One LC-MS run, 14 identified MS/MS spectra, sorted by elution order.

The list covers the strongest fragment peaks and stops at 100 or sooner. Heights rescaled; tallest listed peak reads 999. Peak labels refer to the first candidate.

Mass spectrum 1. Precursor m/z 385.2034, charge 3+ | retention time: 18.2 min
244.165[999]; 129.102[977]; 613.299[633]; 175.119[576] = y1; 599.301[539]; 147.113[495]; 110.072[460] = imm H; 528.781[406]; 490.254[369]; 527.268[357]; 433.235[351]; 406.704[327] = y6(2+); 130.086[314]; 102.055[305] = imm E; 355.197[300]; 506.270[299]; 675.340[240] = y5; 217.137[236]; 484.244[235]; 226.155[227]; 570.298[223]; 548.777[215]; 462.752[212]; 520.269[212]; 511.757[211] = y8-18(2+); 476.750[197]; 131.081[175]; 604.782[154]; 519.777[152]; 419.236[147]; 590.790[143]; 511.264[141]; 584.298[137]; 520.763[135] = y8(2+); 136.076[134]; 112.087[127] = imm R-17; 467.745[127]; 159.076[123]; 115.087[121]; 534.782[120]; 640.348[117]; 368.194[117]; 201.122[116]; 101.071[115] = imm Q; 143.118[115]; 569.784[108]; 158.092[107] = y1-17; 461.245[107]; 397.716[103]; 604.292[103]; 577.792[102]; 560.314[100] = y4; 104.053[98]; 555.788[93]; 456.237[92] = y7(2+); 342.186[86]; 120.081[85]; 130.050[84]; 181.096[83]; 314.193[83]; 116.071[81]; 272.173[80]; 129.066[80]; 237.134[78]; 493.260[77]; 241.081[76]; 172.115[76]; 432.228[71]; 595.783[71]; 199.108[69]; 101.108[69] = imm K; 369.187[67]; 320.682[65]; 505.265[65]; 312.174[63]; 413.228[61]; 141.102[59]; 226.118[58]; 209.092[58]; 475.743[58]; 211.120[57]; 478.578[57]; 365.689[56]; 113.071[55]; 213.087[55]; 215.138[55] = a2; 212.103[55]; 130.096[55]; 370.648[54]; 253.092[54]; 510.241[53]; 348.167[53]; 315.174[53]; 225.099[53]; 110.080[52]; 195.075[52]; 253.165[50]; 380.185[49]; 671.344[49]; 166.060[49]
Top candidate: IEVHDQKER
Confidence: almost certain
Elemental formula: C48H80N16O17 | Residues the ladder does not order: Q6-E8

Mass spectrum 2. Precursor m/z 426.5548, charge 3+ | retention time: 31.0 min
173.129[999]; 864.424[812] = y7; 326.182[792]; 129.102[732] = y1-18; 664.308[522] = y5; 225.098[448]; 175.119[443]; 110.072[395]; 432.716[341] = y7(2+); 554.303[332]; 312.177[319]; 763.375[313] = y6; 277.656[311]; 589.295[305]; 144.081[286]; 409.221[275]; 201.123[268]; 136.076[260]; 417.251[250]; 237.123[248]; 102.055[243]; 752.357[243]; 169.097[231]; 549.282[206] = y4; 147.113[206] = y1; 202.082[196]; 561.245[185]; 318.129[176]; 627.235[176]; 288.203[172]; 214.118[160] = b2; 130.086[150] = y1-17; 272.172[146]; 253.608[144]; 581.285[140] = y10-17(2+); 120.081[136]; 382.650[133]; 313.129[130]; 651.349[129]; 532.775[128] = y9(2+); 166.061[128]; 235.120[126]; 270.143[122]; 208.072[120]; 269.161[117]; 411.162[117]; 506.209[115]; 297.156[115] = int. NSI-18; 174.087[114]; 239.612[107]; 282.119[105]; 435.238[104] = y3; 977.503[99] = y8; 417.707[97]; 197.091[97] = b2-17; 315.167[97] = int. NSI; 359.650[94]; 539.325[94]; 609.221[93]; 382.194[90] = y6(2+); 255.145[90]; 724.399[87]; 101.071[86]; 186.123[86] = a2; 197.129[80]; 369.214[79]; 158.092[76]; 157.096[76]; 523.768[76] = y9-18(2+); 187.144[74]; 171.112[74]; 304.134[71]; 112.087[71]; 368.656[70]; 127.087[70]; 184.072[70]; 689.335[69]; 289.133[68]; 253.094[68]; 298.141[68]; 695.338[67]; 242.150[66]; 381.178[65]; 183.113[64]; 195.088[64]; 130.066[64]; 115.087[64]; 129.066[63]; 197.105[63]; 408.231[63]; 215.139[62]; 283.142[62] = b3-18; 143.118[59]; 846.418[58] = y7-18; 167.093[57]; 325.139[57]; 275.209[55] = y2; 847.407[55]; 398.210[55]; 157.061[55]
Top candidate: VNSITVDNC(+57.02)KK
Confidence: almost certain
Elemental formula: C52H92N16O19S | Residues the ladder does not order: V1-N2

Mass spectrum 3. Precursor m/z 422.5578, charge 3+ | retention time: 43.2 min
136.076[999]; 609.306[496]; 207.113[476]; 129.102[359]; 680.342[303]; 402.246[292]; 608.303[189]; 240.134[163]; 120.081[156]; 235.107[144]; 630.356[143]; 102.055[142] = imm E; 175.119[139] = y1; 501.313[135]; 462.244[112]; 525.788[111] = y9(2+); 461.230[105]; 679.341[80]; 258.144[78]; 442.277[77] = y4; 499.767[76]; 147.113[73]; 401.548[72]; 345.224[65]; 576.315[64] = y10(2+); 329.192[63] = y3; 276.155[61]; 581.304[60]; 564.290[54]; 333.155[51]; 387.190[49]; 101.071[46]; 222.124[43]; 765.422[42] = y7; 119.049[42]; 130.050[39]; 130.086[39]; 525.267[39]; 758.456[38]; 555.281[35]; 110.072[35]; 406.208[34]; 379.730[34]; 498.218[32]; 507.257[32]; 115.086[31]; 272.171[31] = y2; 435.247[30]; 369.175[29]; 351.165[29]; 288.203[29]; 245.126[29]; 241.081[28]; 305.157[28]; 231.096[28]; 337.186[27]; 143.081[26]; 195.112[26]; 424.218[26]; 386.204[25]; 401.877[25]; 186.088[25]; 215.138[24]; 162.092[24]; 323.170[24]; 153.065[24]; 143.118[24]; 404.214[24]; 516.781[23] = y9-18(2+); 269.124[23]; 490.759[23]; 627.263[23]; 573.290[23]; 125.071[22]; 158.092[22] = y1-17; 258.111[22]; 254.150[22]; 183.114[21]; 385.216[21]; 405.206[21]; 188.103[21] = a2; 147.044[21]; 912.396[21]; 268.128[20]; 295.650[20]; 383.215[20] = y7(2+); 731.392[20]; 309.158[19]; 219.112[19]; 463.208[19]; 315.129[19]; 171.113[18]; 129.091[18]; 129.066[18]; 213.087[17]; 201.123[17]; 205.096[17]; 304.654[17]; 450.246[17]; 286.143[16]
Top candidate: NTERPPEIGPR
Confidence: highly likely
Elemental formula: C53H88N18O18 | Residues the ladder does not order: E3-R4, P5-E7

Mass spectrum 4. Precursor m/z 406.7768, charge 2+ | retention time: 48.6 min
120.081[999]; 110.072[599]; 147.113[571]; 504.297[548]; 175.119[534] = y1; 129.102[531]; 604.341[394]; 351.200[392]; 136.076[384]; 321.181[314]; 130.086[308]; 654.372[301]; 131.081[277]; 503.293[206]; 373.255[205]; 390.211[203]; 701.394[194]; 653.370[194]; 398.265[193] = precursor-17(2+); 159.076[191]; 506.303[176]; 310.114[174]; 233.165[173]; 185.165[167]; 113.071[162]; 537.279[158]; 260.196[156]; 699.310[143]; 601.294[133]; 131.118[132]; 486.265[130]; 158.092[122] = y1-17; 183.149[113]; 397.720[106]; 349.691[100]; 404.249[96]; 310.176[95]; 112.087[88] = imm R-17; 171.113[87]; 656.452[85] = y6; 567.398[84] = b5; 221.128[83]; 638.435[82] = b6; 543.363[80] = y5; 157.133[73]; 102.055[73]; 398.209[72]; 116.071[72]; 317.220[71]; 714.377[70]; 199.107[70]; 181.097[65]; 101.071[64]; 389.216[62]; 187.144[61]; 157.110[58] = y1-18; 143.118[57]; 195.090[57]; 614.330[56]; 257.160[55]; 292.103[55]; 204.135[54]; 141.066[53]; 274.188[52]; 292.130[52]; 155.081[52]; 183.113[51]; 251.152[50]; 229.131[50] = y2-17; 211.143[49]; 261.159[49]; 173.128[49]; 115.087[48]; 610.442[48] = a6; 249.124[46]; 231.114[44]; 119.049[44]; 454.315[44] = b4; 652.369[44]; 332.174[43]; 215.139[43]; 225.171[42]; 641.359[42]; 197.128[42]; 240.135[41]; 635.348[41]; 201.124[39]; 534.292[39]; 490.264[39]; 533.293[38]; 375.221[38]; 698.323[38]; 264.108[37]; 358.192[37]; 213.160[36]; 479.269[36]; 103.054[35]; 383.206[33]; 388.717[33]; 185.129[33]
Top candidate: RILALAR
Confidence: highly likely
Elemental formula: C36H69N13O8 | Residues the ladder does not order: L3-A4
Likely interfering peptide: LPTISQR, charge 2, m/z 407.74; its peaks: b2 211.143, y3 390.211, y4 503.293, y5 604.341, y6 701.394

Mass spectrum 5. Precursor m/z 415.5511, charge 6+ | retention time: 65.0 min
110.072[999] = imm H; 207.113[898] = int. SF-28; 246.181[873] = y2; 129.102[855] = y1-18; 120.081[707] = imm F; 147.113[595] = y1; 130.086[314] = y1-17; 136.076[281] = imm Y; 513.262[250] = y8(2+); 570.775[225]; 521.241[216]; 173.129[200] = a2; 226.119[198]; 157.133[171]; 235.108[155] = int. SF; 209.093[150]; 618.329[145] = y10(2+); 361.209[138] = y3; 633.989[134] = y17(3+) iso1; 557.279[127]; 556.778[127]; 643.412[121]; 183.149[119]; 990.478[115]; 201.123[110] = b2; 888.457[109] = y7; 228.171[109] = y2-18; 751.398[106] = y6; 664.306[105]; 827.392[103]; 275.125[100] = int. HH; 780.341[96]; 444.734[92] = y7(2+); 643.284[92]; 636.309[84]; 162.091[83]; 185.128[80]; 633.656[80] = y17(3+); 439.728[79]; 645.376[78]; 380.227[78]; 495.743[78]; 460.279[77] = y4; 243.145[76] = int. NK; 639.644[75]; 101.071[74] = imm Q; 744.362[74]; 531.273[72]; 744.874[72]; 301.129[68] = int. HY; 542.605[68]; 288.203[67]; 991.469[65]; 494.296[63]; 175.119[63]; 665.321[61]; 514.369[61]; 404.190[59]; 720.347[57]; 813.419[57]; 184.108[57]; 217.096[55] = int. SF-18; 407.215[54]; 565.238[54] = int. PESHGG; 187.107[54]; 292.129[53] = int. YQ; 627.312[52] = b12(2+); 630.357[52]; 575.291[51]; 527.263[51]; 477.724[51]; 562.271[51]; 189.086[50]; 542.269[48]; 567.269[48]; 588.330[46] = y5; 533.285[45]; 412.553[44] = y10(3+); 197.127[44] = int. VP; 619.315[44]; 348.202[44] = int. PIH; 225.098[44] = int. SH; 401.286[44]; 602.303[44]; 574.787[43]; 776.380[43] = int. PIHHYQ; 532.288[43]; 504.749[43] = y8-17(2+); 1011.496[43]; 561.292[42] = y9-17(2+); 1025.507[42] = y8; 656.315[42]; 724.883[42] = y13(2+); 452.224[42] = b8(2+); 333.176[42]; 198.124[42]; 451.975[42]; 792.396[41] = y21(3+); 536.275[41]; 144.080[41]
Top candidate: ISFNKPESHGGVPIHHYQVDVK
Confidence: almost certain
Elemental formula: C113H170N32O32 | Residues the ladder does not order: F3-K5, P6-S8, G10-V12, P13-I14

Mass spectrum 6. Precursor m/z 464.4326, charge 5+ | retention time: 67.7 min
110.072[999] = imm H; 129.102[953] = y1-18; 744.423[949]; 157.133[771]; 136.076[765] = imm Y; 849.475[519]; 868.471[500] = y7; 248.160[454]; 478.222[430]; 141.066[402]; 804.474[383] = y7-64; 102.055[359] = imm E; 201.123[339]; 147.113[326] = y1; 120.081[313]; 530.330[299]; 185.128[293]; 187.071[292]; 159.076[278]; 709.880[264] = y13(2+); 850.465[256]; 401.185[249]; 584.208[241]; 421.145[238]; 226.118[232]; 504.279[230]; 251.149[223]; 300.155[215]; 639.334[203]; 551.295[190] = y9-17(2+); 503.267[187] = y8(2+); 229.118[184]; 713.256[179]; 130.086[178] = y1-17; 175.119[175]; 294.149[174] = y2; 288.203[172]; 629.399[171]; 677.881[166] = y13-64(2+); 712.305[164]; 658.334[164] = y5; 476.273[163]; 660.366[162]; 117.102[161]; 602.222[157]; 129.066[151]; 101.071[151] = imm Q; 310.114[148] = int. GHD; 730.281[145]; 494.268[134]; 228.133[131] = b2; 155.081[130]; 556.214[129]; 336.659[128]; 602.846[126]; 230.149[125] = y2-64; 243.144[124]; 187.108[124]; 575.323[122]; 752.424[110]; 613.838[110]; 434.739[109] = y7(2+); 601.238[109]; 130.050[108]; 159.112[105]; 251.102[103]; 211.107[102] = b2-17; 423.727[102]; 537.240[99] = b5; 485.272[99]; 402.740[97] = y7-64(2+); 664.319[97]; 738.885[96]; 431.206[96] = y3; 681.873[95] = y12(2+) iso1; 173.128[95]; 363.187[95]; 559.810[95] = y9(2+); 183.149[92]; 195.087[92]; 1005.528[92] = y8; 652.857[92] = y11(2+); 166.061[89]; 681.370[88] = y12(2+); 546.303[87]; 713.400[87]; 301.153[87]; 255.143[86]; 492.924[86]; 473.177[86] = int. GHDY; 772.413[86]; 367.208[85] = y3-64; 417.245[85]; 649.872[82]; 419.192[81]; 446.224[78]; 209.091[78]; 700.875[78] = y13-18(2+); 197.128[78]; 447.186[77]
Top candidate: VQGHDYEAGGSVIHPLNLHM(+15.99)K
Confidence: almost certain
Elemental formula: C101H156N30O31S | Residues the ladder does not order: V1-Q2, G3-D5, Y6-A8, S11-V12, P15-L16, N17-L18
Likely interfering peptide: ADLNKPLYIDTK, charge 3, m/z 464.26; its peaks: b2 187.071, y2 248.160, b3 300.155, y3 363.187, y4 476.273, y5 639.334, b7 752.424, y7 849.475

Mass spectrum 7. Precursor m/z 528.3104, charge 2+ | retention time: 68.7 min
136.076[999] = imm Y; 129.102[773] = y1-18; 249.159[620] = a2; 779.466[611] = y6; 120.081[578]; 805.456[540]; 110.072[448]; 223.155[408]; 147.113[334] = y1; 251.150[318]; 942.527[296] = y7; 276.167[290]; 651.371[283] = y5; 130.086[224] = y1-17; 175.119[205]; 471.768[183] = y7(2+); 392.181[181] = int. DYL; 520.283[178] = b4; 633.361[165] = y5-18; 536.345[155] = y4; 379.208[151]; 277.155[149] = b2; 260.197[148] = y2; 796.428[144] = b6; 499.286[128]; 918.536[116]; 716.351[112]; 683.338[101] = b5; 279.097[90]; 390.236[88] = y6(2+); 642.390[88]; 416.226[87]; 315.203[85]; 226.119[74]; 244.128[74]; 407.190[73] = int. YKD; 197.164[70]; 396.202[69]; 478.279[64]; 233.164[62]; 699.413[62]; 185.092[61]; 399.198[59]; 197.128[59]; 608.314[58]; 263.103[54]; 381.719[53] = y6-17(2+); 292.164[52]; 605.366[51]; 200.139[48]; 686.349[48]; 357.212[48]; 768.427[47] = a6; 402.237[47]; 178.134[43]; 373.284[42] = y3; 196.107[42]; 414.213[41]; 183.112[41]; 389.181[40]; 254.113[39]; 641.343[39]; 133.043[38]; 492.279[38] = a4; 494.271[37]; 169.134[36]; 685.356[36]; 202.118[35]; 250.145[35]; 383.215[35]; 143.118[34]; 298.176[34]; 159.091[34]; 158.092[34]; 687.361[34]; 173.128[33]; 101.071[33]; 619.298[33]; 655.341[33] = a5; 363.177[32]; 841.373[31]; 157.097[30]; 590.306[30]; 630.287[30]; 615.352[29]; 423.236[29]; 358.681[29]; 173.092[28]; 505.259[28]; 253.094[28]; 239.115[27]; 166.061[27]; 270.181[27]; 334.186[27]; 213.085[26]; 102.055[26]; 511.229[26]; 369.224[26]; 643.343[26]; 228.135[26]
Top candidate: LYKDYLLK
Confidence: almost certain
Elemental formula: C52H82N10O13 | Residues the ladder does not order: none

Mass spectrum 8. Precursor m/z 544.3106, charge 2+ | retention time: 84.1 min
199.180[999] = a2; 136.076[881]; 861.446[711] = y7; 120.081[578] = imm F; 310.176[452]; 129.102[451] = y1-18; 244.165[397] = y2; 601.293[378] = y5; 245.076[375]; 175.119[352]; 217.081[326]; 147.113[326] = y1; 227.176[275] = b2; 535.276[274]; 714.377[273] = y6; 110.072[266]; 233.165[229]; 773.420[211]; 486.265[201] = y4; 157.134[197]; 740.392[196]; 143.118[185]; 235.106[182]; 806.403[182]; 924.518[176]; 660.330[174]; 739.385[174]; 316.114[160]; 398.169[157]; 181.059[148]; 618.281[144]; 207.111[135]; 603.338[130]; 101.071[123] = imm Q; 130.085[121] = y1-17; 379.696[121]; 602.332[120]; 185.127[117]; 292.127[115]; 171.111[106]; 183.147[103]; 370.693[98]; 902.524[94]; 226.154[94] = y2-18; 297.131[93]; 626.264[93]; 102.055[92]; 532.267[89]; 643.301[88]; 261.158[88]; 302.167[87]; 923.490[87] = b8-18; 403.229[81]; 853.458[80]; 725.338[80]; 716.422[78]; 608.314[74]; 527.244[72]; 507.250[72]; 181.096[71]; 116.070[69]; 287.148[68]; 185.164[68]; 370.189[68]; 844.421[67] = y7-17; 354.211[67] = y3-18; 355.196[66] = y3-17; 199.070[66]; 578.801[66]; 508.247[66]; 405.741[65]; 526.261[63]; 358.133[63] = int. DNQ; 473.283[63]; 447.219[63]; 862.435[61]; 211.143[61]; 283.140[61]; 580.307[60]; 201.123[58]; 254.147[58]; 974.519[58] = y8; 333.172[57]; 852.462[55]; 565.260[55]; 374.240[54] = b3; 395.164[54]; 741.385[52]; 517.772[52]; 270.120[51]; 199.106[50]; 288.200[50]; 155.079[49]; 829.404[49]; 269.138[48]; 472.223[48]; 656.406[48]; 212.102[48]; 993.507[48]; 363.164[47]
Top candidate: LIFIDNQPK
Confidence: almost certain
Elemental formula: C51H82N12O14 | Residues the ladder does not order: N6-Q7

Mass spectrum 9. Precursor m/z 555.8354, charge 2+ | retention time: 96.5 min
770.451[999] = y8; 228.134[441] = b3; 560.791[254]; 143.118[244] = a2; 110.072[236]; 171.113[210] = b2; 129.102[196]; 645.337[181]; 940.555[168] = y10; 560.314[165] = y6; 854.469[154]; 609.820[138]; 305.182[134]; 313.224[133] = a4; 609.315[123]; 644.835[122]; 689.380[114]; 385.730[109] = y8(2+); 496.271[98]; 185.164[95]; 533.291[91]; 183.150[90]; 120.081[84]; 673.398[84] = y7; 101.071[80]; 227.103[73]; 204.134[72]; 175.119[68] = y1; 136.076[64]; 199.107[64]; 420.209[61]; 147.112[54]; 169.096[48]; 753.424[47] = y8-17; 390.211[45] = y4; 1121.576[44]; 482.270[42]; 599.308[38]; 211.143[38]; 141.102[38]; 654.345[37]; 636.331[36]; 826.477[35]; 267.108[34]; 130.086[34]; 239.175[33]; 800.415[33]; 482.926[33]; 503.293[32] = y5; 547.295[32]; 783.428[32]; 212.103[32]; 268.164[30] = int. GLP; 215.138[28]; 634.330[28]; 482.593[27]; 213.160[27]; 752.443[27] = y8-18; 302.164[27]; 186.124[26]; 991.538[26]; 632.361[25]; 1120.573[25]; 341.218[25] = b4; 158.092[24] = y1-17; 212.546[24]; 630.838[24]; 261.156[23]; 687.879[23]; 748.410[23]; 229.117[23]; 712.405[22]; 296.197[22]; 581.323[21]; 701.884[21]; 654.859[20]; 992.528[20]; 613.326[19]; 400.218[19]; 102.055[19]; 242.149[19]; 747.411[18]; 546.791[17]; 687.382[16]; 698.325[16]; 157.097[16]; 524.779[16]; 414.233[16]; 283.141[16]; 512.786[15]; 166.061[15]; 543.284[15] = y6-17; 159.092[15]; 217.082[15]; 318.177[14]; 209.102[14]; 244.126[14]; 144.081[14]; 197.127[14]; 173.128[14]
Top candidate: AVGLPLGLSAGR
Confidence: almost certain
Elemental formula: C49H87N15O14 | Residues the ladder does not order: A1-V2, S9-G11
Likely interfering peptide: RLEAELAAHEPAIQGVLDTGK, charge 4, m/z 555.30; its peaks: y1 147.112, y2 204.134, y3 305.182, y4 420.209, y5 533.291, y6 632.361, y7 689.380, b8 854.469, b10 1120.573

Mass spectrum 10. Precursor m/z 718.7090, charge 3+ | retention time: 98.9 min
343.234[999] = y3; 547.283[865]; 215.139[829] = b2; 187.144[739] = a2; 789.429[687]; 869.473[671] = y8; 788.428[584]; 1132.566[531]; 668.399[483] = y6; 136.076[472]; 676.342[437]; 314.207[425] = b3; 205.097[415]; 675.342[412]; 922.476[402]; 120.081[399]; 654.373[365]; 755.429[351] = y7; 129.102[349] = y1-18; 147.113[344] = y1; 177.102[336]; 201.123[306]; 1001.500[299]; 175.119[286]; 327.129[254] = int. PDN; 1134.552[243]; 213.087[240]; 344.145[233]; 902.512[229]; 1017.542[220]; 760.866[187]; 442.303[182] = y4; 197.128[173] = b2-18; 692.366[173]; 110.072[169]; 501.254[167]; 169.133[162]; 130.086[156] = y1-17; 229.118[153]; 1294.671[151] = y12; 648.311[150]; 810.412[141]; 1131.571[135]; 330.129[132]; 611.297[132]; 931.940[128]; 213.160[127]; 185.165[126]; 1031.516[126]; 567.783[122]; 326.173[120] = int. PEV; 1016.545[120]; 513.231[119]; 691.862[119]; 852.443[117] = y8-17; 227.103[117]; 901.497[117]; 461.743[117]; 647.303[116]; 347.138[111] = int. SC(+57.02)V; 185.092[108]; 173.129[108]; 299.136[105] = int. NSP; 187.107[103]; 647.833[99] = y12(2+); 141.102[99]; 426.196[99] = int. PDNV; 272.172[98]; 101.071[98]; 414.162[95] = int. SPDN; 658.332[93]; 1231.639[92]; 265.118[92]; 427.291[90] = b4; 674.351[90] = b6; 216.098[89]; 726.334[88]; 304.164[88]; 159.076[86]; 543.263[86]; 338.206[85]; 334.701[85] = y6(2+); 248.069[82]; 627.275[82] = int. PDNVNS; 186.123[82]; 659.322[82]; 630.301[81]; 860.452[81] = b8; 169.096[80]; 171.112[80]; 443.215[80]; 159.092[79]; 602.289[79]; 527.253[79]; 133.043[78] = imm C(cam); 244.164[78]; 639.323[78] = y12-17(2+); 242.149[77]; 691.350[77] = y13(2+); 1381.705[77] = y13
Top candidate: TLVLSC(+57.02)VSPDNVNSPEVPVK
Confidence: almost certain
Elemental formula: C93H156N24O32S | Residues the ladder does not order: T1-L2, S5-C6, P9-V12, P15-E16, P18-V19

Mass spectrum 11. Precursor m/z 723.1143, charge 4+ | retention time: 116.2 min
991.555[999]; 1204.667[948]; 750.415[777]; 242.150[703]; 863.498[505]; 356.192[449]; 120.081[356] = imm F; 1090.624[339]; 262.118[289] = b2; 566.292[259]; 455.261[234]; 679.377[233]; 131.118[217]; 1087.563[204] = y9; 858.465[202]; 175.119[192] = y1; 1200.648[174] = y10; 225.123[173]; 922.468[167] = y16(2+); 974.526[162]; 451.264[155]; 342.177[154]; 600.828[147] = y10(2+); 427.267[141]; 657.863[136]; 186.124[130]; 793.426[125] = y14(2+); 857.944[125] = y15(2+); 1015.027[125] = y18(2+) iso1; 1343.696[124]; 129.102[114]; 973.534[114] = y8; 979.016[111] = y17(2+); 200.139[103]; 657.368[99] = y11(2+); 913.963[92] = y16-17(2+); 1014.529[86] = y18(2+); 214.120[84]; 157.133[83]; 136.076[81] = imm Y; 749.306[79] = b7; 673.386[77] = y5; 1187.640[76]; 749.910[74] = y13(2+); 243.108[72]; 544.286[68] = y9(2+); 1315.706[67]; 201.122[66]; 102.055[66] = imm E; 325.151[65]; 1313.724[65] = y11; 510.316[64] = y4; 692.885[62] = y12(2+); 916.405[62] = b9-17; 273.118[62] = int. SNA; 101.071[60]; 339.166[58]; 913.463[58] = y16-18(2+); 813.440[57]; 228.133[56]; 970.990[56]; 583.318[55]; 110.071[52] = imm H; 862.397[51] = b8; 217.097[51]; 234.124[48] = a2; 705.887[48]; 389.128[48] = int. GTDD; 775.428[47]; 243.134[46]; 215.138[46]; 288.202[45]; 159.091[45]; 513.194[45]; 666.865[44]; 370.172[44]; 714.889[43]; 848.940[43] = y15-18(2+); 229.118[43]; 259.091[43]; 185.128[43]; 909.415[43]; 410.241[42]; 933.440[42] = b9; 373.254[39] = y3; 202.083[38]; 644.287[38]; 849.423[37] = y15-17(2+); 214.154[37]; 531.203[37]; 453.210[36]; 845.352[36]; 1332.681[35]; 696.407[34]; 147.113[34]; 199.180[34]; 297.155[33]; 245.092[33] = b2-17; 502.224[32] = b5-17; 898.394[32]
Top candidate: FNVGTDDIAIEESNAIINDGKYHVVR
Confidence: almost certain
Elemental formula: C126H197N35O43 | Residues the ladder does not order: F1-N2, V3-D7, D19-K21
Likely interfering peptide: LQNVQIALDYLR, charge 2, m/z 723.41; its peaks: b2 242.150, y2 288.202, b3 356.192, y3 451.264, b4 455.261, y4 566.292, b5 583.318, y5 679.377, b6 696.407, y6 750.415, y7 863.498, y8 991.555, y9 1090.624, y10 1204.667

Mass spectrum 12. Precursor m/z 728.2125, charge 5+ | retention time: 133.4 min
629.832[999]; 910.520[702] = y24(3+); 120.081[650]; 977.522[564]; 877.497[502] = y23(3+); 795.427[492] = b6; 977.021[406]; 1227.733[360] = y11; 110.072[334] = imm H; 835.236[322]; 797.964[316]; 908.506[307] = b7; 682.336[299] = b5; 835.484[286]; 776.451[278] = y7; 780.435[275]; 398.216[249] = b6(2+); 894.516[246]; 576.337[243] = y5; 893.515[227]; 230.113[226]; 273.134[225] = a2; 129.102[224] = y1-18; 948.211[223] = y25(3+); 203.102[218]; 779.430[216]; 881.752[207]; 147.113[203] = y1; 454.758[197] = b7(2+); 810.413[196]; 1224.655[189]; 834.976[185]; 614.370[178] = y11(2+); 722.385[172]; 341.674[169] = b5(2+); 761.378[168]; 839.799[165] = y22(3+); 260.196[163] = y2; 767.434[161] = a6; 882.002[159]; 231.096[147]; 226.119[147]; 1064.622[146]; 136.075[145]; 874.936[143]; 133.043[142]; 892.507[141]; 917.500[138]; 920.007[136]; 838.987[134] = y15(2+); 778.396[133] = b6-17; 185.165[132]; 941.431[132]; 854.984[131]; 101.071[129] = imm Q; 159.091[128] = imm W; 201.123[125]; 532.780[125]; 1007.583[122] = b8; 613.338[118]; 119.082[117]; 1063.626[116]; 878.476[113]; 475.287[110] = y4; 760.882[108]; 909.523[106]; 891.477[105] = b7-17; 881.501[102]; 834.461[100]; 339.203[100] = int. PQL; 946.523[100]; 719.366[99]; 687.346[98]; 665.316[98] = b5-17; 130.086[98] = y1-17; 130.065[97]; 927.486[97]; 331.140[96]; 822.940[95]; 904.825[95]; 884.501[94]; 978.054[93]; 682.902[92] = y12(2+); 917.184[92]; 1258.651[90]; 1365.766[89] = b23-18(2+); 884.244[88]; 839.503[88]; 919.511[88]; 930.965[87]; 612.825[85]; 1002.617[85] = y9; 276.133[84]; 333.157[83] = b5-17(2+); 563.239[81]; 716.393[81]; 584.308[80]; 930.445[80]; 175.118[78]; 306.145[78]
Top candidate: NWRPQLLVLVRVDQDQNVVHPQLLSLTSQLK
Confidence: highly likely
Elemental formula: C163H270N48O46 | Residues the ladder does not order: N1-Q5, V10-Q16, N17-V19, P21-Q22, S25-L26, S28-Q29

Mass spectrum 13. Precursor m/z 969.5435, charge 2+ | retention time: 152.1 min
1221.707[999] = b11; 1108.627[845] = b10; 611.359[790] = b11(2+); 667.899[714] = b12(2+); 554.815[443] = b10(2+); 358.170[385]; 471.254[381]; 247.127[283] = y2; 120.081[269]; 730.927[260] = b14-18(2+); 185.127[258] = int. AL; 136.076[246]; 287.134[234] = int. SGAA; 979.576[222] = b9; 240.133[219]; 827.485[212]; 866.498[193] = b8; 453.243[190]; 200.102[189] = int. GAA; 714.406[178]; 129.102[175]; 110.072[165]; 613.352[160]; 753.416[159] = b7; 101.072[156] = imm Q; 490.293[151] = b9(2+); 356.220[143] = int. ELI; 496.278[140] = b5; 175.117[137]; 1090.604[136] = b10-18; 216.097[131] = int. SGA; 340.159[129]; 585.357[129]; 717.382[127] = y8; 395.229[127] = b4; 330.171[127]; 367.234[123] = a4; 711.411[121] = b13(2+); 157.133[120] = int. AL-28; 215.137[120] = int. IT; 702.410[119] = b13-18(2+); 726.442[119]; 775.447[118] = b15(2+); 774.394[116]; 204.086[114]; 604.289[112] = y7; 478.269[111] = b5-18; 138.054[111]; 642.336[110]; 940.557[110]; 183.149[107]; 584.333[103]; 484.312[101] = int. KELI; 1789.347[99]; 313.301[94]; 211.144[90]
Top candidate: (-17.03)-QAVITKELIEIISGAAALD
Confidence: almost certain
Elemental formula: C87H148N20O29 | Residues the ladder does not order: Q1-I4, K6-E7, G14-A15, L18-D19

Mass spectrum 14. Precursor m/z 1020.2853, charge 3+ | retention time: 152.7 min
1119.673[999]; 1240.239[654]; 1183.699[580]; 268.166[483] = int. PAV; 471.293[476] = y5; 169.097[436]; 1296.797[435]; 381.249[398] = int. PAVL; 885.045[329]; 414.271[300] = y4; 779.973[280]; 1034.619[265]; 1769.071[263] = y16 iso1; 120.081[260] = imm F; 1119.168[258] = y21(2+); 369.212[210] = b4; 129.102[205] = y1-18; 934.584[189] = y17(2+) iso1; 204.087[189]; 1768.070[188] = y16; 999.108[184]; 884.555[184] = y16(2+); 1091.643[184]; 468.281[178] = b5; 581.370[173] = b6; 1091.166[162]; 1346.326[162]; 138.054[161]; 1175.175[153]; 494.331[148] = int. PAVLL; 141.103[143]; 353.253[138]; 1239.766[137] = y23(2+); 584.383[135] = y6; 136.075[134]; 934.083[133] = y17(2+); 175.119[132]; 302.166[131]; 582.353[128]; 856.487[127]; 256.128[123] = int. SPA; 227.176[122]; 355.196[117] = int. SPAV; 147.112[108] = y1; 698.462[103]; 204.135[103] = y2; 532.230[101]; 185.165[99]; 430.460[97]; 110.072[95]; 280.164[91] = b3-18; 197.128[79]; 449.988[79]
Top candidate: LSPAVLLQGLAEVPIPSRFLFILLGPLGK
Confidence: highly likely
Elemental formula: C148H244N34O35 | Residues the ladder does not order: L1-A4, L7-Q8, G9-E12, P14-L23, P26-L27

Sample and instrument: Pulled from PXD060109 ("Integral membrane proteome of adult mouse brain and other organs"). The sample was obtained from Mus musculus. Sample details: genotype: wild type; material: forebrain; extract: integral membrane fraction (carbonate-extracted); time: adult. Digestion of the proteins employed trypsin.